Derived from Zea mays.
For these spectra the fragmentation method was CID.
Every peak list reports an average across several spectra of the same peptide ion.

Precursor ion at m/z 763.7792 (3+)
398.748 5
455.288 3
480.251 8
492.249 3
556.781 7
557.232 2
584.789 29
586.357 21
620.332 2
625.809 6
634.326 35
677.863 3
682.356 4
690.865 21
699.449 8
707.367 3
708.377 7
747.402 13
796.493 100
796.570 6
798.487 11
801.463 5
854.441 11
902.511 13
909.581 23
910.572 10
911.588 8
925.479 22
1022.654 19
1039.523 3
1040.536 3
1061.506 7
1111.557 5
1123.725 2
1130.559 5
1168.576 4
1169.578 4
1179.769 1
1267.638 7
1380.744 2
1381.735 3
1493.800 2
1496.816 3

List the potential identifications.
THGALNLFAWGVLLPIGAIVAR
Probability correct: 99%

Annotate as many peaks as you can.
796.493: y8
634.326: b12^2+
584.789: b11^2+
909.581: y9
925.479: b9
690.865: b13^2+
586.357: y6
1022.654: y10
747.402: b14^2+
854.441: b8
910.572: y9 M+1
699.449: y7
911.588: y9 M+2
480.251: b5
1267.638: b12
625.809: b12-NH3^2+
398.748: y8^2+
1111.557: b10
1169.578: b11 M+1
1168.576: b11
682.356: b13-NH3^2+
455.288: y9^2+
1381.735: b13 M+1
707.367: b7
1380.744: b13
1493.800: b14

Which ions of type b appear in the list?
b5, b7, b8, b9, b10, b11, b12, b13 and b14.